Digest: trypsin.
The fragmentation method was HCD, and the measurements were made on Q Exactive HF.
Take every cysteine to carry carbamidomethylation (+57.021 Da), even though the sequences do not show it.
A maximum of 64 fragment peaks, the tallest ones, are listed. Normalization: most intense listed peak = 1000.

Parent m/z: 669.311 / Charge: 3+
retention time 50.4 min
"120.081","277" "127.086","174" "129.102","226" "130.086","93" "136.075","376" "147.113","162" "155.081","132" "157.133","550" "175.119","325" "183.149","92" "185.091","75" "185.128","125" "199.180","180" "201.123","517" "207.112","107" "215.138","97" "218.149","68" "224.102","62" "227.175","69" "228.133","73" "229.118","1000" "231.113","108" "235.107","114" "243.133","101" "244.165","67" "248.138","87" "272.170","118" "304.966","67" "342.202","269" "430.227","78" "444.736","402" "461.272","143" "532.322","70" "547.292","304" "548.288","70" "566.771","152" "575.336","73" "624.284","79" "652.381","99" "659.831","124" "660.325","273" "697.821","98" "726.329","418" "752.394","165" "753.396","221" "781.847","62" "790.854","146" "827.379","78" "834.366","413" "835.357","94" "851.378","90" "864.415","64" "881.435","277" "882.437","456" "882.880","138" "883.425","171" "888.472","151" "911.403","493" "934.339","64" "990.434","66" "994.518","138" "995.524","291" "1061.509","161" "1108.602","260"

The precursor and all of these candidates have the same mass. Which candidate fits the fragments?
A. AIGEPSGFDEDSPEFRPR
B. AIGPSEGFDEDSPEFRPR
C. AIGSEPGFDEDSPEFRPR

Choose B, AIGPSEGFDEDSPEFRPR.

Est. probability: 99%
Ion assignments: F immonium (120.08), a_2 (157.13), y_1 (175.12), b_2 (185.13), y_2 (272.17), y_7^2+ (444.74), y_9^2+ (566.77), y_4 (575.34), y_10^2+ (624.28), y_11^2+ (697.82), y_12^2+ (726.33), y_13-H2O^2+ (781.85), y_13^2+ (790.85), y_14^2+ (834.37), y_15^2+ (882.88), y_7 (888.47), y_16^2+ (911.40)
Probable co-eluting peptide: VELIEYQSNIK, 2+, precursor 668.36. Ions: y_1 (147.11), b_2 (229.12), b_3 (342.20), y_4 (461.27), y_6 (752.39), y_7 (881.44), y_8 (994.52)